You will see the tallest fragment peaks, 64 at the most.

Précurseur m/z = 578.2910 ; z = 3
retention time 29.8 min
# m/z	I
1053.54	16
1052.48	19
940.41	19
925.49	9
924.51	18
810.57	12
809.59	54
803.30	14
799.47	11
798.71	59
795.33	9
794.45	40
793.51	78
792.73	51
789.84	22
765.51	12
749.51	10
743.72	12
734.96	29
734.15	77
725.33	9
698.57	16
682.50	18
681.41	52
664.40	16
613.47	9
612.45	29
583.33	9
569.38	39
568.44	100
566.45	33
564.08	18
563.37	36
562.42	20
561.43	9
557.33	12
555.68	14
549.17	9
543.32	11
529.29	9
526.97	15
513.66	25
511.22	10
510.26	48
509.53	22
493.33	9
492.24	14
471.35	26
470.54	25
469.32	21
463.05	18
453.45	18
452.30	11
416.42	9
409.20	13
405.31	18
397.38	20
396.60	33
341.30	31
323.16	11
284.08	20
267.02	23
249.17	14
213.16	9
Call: HEAATPWMQLVQHGK, probability 99%
Mods: none
Formula: C77H117N23O21S
Calculated monoisotopic mass: 1731.8515 Da
Share of listed intensity explained: 63%
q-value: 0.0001
Precursor neutral mass: 1731.851 Da
Order not shown by the fragments: G14-K15
Peak assignments: b2-H2O (249.17), b2 (267.02), y3-H2O (323.16), y3 (341.30), y7++ (405.31), b4 (409.20), y4-NH3 (452.30), b8++ (463.05), y4 (469.32), b5-H2O (492.24), b5 (510.26), b5 M+1 (511.22), b9++ (526.97), y9++ (564.08), y5 (568.44), y5 M+1 (569.38), b10++ (583.33), y10++ (612.45), y6 (681.41), y6 M+1 (682.50), y12++ (698.57), y13++ (734.15), b13++ (765.51), b7 (793.51), b7 M+1 (794.45), y14++ (798.71), y7 (809.59), y7 M+1 (810.57), b8 (924.51), b8 M+1 (925.49), y8 (940.41), b9 (1052.48), b9 M+1 (1053.54)

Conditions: Material from Trypanosoma brucei brucei TREU927 was analysed. Conditions of this sample: strain: TREU927; material: affinity-purified mitoribosomal small subunit assembly intermediate. Digest: trypsin. The data come from LTQ Orbitrap Elite. Fragments were measured at unit resolution, so match them within 0.5 m/z.